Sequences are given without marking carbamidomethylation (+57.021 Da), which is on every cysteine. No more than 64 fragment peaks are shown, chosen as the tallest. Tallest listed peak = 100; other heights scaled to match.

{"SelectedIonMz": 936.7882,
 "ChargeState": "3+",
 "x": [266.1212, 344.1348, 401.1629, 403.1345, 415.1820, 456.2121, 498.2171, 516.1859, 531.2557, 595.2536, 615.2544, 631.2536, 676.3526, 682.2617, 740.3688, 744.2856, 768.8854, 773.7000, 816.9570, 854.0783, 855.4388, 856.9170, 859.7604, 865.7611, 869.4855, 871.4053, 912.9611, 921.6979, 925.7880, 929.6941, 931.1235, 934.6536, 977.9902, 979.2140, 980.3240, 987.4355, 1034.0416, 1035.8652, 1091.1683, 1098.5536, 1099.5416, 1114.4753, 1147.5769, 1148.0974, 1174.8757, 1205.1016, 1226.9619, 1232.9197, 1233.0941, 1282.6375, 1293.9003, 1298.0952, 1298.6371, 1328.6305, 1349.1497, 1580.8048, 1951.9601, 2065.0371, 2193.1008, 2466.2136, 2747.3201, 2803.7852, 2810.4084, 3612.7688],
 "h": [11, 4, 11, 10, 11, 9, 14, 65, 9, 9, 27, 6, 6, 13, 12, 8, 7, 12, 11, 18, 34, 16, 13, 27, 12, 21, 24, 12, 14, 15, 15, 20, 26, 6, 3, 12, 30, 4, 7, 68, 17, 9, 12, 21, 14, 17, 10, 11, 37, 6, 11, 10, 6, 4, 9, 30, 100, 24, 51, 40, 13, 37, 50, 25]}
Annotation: 1951.9601: y17, 516.1859: b5, 1233.0941: y22(2+), 855.4388: y15(2+), 1580.8048: y14, 615.2544: b6, 2065.0371: y18, 931.1235: precursor-17(3+), 740.3688: y13(2+), 401.1629: b4, 744.2856: b7
Shortlist:
  (+42.01)-ATEGDVELELETETSGPERPPEKPR (prob. 90%)
Modifications: acetylation on the N-terminus
Elemental formula: C118H190N32O47
Intensity explained: 30%
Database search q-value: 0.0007
Observed mass: 2807.343 Da

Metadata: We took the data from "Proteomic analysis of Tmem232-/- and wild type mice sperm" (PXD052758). Species of origin: Mus musculus. Experimental condition: material: sperm from caudal epididymis; time: 8 weeks old; multiplexed genotypes: Tmem232 knockout and wild type. Digestion was done with trypsin. The measurements were made on timsTOF Pro. Processing: isotope clusters collapsed and converted to charge 1; other peaks left as measured.